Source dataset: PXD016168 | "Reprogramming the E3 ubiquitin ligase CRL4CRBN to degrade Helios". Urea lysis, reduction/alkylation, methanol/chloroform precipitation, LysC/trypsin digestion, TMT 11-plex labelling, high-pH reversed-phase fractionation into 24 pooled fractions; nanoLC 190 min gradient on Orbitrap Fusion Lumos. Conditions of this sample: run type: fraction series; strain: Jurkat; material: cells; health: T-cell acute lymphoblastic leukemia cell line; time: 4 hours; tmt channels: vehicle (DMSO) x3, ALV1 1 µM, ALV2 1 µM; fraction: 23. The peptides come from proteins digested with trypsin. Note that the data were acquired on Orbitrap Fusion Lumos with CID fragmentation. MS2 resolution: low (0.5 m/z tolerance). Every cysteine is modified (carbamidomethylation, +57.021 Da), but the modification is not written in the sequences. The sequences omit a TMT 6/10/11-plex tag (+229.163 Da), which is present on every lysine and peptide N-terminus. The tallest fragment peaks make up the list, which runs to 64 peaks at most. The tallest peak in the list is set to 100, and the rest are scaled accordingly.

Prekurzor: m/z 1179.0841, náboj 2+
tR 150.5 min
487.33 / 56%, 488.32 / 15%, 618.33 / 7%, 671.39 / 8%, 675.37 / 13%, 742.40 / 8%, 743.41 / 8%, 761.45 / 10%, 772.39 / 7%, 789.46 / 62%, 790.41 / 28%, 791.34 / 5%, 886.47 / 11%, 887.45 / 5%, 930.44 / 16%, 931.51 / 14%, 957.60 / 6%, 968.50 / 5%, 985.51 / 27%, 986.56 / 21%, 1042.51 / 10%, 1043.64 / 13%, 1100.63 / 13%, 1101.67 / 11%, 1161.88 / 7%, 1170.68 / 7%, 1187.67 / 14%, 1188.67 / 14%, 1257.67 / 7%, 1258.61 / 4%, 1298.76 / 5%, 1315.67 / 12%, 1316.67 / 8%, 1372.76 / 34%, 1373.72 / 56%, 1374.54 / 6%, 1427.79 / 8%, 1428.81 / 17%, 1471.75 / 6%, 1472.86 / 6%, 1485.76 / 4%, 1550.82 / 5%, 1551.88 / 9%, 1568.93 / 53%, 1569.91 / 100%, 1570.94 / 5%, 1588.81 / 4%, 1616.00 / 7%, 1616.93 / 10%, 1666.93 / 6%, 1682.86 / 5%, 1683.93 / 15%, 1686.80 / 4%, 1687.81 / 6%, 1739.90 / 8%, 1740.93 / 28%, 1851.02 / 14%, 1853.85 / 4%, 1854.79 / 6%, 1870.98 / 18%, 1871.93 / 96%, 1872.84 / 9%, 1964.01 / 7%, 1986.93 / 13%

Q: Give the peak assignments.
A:
y5 671.39
y6 742.40
y8 930.44
y9 1043.64
y10 1100.63
y11 1187.67
y12 1315.67
y13 1372.76
y14 1471.75
y15 1568.93
y16 1682.86
y17 1739.90
y18 1870.98
b3 487.33
b4 618.33
b5 675.37
b6 789.46
b7 886.47
b8 985.51
b9 1042.51
b11 1257.67
b13 1427.79
b15 1616.00
b16 1686.80
y12-NH3 1298.76
y15-H2O 1550.82
y15-NH3 1551.88
y18-NH3 1853.85
b6-NH3 772.39
b8-NH3 968.50
a6 761.45
a8 957.60
b3 iso1 488.32
b6 iso1 790.41
b7 iso1 887.45
b8 iso1 986.56
b11 iso1 1258.61
y12 iso1 1316.67
y14 iso1 1472.86
y18-NH3 iso1 1854.79

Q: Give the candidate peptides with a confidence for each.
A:
- AADMGNPVGQSGLGMAYLYGR (near certain)

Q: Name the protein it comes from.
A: Protein sel-1 homolog 1 (SEL1L, Q9UBV2), residues 441 to 461.

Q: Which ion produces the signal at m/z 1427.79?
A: The peak at m/z 1427.79 comes from b13, that is, the first 13 residues (AADMGNPVGQSGL), charge 1+.

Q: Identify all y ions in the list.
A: y5, y6, y8, y9, y10, y11, y12, y13, y14, y15, y16, y17 and y18.